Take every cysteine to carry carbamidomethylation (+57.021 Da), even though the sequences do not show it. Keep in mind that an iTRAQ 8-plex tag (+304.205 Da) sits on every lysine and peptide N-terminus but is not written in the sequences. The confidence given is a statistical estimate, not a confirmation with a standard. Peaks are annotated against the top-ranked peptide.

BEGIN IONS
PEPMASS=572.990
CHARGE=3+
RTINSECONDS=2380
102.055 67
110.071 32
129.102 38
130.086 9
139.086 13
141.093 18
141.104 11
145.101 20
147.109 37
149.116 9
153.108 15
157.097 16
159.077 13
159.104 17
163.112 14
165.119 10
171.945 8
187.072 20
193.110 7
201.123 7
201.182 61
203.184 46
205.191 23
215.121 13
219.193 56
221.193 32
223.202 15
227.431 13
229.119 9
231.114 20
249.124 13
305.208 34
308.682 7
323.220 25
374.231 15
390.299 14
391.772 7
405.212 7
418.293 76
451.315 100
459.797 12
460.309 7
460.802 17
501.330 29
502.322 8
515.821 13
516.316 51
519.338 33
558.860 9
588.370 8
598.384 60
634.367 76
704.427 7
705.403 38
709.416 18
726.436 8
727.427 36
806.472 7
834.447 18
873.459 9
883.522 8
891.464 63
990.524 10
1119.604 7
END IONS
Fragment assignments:
451.315  y1
418.293  b1
634.367  b3
102.055  imm E
891.464  b6
598.384  y2
705.403  b4
727.427  y3
305.208  tag ion
519.338  b2
501.330  b2-18
834.447  b5
709.416  y3-18
390.299  a1
990.524  b7
873.459  b6-18
883.522  y5
Peptide matches:
1. LTN(deam)AEGVEFK	99%
Formula: C63[13C]14H125N17[15N]2O24; Bond coverage: 9 of 9; Measured neutral mass: 1715.948 Da

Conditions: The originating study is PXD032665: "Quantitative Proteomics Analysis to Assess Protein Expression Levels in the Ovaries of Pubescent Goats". The sample is from Capra hircus. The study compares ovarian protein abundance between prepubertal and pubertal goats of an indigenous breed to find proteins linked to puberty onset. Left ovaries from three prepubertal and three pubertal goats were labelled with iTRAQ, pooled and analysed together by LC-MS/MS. Recorded for this sample: strain: Anhui white goat; material: ovary; itraq mix: prepubertal and pubertal ovaries. The protein sample was treated with trypsin for digestion. The spectra were recorded on Q Exactive HF.